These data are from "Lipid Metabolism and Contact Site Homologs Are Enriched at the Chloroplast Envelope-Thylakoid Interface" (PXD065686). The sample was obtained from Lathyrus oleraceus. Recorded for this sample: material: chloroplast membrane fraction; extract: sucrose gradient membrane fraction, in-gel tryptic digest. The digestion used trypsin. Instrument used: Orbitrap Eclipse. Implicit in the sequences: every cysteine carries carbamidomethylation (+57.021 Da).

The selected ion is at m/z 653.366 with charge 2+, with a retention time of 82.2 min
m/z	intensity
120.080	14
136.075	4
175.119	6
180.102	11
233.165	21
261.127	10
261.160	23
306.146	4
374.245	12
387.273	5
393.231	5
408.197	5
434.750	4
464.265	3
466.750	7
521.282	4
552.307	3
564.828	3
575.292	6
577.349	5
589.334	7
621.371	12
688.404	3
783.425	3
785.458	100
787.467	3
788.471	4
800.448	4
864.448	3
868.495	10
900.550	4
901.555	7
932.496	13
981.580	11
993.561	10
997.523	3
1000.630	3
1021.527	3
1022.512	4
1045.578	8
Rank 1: IFLM[+15.9949]PVSDVIR
Chance of being right: 99%
Alternatives: none
Modifications: oxidation on M4
Formula: C60H100N14O16S
Matched intensity: 76%
Source protein: Beta-galactosidase (KIW84_030866, A0A9D4XTJ1)
Protein positions: 191-201
Order taken from the database: I1-F2, S7-D8, V9-I10
Ions assigned: {"785.458": "y(7)", "261.160": "b(2)", "233.165": "a(2)", "120.080": "immonium F", "932.496": "y(8)", "621.371": "p-CH4SO++", "374.245": "b(3)", "981.580": "y(9)-CH4SO", "261.127": "internal LM[+15.9949]", "868.495": "y(8)-CH4SO", "1045.578": "y(9)", "466.750": "y(8)++", "589.334": "y(5)", "175.119": "y(1)", "393.231": "y(7)++", "387.273": "y(3)", "408.197": "internal FLM[+15.9949]", "521.282": "b(4)", "434.750": "y(8)-CH4SO++", "688.404": "y(6)"}